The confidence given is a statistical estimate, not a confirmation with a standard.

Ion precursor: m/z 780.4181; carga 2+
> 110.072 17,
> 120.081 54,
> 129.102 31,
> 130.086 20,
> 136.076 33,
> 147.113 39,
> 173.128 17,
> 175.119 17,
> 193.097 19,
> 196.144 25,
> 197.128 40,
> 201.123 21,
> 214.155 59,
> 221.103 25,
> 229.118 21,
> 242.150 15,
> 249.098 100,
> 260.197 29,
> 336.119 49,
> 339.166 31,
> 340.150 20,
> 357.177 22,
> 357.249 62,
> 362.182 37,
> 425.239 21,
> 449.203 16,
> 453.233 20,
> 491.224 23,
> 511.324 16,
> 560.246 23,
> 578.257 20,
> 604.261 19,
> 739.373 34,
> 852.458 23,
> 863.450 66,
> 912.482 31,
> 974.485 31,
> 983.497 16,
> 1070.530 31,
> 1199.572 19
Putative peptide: QIDLVQPYIDDLK, highly likely
Mods: none; Calculated mass: 1558.8243 Da; Precursor mass error: -1.7 ppm; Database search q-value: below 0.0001; Protein: Phosphoglucomutase (pgm, B6EHM4); Position in protein: 204-216; Neutral mass: 1558.822 Da
Peak identities:
y1-H2O	129.102
y1-NH3	130.086
imm Y	136.076
y1	147.113
a2	214.155
b2	242.150
y2	260.197
b3-H2O	339.166
b3-NH3	340.150
b3	357.177
b4-NH3	453.233
internal PYIDD	604.261
y7	863.450
y8-NH3	974.485

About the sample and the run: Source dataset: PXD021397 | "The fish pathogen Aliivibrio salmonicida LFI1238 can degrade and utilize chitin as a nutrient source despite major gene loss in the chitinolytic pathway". Derived from Aliivibrio salmonicida LFI1238. Conditions of this sample: strain: LFI1238; medium: minimal medium with 1% beta-chitin as sole carbon source; time: mid-exponential phase. Peptides were produced with trypsin as the protease. Fragmentation by HCD; spectra measured on Q Exactive.